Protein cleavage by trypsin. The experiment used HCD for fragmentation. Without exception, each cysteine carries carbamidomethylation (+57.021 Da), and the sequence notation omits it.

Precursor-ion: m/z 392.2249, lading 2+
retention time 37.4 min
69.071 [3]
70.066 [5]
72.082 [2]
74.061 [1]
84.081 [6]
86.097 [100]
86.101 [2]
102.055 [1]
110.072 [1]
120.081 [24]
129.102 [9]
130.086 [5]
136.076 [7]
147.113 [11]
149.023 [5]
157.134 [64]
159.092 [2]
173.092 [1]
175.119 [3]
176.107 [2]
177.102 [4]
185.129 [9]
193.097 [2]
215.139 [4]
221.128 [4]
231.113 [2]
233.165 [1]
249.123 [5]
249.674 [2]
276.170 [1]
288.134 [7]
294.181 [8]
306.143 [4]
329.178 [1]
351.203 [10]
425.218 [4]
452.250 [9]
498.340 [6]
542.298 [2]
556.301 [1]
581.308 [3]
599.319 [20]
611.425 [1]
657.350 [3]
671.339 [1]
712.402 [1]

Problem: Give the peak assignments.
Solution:
  86.097 L/I immonium
  157.134 a2
  120.081 F immonium
  599.319 y5
  147.113 y1
  351.203 y3
  452.250 y4
  129.102 y1-H2O
  185.129 b2
  294.181 y2
  288.134 FTG-H2O internal
  84.081 K-NH3 immonium
  249.123 FT internal
  130.086 y1-NH3
  221.128 FT-CO internal
  306.143 FTG internal
  581.308 y5-H2O
  231.113 FT-H2O internal
  276.170 y2-H2O
  712.402 y6
  74.061 T immonium

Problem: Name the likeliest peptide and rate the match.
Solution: AIFTGFK
Assignment confidence: near certain, 99%